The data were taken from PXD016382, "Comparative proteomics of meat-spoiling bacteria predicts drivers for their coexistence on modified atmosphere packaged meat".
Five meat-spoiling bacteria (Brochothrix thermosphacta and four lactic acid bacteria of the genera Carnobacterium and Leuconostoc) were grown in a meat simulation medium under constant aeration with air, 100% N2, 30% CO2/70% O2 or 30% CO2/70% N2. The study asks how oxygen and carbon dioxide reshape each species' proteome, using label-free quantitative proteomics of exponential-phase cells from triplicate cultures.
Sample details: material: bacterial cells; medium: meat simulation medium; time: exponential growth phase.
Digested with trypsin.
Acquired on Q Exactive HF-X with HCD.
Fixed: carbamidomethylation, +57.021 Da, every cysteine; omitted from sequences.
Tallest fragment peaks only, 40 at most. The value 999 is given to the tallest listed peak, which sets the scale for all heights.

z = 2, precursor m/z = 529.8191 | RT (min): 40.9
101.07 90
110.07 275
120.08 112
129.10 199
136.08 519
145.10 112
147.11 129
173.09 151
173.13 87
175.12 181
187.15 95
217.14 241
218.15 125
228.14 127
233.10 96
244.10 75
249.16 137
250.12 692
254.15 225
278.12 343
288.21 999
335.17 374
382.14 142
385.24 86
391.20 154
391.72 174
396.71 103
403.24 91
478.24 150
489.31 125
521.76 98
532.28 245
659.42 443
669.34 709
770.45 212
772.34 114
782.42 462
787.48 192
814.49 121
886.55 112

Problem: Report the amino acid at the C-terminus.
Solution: It is lysine (K).

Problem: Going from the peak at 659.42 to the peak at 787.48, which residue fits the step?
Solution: Delta = 128.06; match: glutamine (Q) (residue mass 128.06).

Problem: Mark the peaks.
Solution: 101.07 -> imm Q, 129.10 -> y1-H2O, 145.10 -> a2, 147.11 -> y1, 173.09 -> b2, 254.15 -> b3-H2O, 385.24 -> y7-H2O^2+, 489.31 -> y4, 659.42 -> y6, 770.45 -> y7-NH3, 787.48 -> y7, 886.55 -> y8

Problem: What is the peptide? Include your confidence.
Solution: ATVQGLTQLK - 0.99